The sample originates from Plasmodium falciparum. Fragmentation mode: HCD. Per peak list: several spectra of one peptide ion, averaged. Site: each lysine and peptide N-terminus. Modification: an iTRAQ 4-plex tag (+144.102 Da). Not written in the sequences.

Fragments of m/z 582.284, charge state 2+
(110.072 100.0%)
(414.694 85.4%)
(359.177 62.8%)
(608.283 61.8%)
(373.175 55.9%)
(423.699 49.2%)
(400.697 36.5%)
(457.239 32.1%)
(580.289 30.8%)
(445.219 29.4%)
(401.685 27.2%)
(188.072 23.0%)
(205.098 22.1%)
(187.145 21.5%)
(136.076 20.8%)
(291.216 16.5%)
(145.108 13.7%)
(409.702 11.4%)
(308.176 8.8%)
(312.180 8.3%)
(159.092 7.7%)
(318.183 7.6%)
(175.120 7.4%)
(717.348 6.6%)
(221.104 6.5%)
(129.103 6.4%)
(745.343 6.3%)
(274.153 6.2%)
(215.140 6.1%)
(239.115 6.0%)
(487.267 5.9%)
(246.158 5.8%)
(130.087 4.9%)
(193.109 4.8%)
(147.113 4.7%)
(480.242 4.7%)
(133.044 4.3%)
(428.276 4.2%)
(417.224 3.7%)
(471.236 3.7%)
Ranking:
1) EGNYHTLW | high, 99%
PTMs: only the fixed ones
Elemental formula: C51[13C]3H74N13[15N]O15
Monoisotopic mass: 1162.5529 Da
Bond coverage: 6 of 7
Order not shown by the fragments: G2-N3
Peaks accounted for: 110.072 imm H; 414.694 b_6-H2O^2+; 608.283 b_4; 373.175 b_5^2+; 423.699 b_6^2+; 580.289 a_4; 445.219 b_3; 205.098 y_1; 187.145 TL-CO internal; 136.076 imm Y; 145.108 cleaved tag; 159.092 imm W; 318.183 y_2; 717.348 a_5; 221.104 HT-H2O internal; 745.343 b_5; 274.153 b_1; 215.140 TL internal; 239.115 HT internal; 246.158 a_1; 480.242 b_7^2+; 417.224 a_3; 471.236 b_7-H2O^2+